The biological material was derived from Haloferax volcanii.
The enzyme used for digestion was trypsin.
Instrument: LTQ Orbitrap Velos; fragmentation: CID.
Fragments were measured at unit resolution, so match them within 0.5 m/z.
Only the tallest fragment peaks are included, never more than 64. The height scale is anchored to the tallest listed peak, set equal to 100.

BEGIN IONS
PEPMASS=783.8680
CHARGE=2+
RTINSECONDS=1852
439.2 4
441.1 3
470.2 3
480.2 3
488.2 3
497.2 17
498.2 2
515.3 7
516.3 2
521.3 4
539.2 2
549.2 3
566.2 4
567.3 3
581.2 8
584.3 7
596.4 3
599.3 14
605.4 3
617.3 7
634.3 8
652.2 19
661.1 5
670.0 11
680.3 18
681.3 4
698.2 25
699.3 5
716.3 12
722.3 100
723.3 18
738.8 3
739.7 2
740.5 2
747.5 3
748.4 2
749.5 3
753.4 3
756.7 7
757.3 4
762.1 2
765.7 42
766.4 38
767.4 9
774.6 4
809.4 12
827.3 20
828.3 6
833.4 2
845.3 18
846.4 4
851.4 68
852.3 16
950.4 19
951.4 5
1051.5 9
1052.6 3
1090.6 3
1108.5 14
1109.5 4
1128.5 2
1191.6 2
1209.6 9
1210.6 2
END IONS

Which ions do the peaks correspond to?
[(439.2, "y3 +TYR"), (722.3, "y6 +PGE"), (851.4, "y7 +E"), (950.4, "y8 +V"), (1051.5, "y9 +T"), (1108.5, "y10 +G"), (1209.6, "y11 +T"), (605.4, "y11^2"), (670.0, "y12^2 +E"), (617.3, "b6"), (716.3, "b7 +V"), (845.3, "b8 +E"), (1128.5, "b11 +PGE"), (833.4, "y7-18"), (1090.6, "y10-18"), (1191.6, "y11-18"), (441.1, "b4-18"), (599.3, "b6-18"), (698.2, "b7-18"), (827.3, "b8-18"), (488.2, "a5"), (699.3, "b7-18+i"), (723.3, "y6+i"), (828.3, "b8-18+i"), (846.4, "b8+i"), (852.3, "y7+i"), (951.4, "y8+i"), (1052.6, "y9+i"), (1109.5, "y10+i"), (1210.6, "y11+i")]

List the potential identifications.
EVETGTVEPGETYR [0.99]

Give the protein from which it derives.
TRAM domain-containing protein (FQA18_15350, A0A558G7R4), residues 30 to 43.

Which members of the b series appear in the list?
b6, b7, b8 and b11.

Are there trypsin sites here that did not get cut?
None present.

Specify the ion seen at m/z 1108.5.
The m/z 1108.5 peak is y10, meaning the last 10 residues (GTVEPGETYR), charge 1+.